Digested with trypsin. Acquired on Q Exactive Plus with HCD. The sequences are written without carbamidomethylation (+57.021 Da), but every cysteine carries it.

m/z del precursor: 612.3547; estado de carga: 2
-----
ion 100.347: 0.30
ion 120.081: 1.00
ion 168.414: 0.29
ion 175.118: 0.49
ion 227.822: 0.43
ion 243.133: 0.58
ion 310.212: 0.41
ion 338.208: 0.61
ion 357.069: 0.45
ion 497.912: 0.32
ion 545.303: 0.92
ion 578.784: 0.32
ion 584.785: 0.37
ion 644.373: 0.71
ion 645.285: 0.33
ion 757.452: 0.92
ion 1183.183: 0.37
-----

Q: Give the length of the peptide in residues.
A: Residues: 10.

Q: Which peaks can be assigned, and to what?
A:
  175.118 y1 +R
  545.303 y4 +ELQ
  644.373 y5 +V
  757.452 y6 +L
  338.208 b3 +(-17.03)-QLL
  310.212 a3
  243.133 internal LE

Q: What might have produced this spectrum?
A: (-17.03)-QLLELVELQR (confidence 99%)